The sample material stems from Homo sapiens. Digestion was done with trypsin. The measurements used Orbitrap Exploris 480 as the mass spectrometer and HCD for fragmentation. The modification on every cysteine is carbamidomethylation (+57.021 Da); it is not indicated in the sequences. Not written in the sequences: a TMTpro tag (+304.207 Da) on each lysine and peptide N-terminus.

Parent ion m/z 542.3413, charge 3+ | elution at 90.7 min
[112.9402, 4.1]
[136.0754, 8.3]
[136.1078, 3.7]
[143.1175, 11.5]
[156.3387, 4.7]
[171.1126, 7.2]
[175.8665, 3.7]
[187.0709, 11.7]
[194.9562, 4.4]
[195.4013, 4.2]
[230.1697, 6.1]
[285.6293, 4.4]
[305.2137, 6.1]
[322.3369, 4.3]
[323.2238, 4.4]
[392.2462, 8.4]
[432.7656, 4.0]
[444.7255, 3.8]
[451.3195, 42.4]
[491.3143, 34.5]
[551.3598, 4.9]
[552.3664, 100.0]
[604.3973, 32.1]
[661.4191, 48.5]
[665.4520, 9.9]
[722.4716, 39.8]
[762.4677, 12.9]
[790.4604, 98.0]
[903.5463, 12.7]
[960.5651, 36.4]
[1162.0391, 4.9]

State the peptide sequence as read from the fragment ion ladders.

Charge 3+ and m/z 542.3413 put the neutral mass of the precursor at 1624.002 Da.

y series from the C-terminal end, starting value H2O + H+ (19.018):
y1 451.3195: +432.3017 = K(+304.21)
y2 552.3664: +101.0469 = T
y3 665.4520: +113.0856 = L/I
y4 722.4716: +57.0196 = G
Last y -> MH+ (whole peptide): 902.54 = an unassigned stretch

Beginning at a proton (1.007), read the b ions from the N-terminus:
b1 392.2462: +391.2389 = S with the terminal +304.21
b2 491.3143: +99.0681 = V
b3 604.3973: +113.0830 = L/I
b4 661.4191: +57.0218 = G
b5 790.4604: +129.0413 = possibly E
b6 903.5463: +113.0859 = L/I
b7 960.5651: +57.0188 = G
Final b -> MH+ less water: 646.43 = an unassigned stretch

Partial sequence: SVLG[129.0413 Da]LGLTK. Each L may be isoleucine.

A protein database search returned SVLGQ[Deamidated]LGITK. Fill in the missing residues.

Q[Deamidated] accounts for the 129.0413 gap (calc. 129.043).
The whole peptide comes to 1624.006 Da, against 1624.002 measured.

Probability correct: 99%
Identified fragments:
* 143.12 = internal LG-CO
* 171.11 = internal LG
* 187.07 = internal GQ[Deamidated]
* 305.21 = intact tag
* 392.25 = b1
* 451.32 = y1
* 491.31 = b2
* 552.37 = y2
* 604.40 = b3
* 661.42 = b4
* 665.45 = y3
* 722.47 = y4
* 762.47 = a5
* 790.46 = b5
* 903.55 = b6
* 960.57 = b7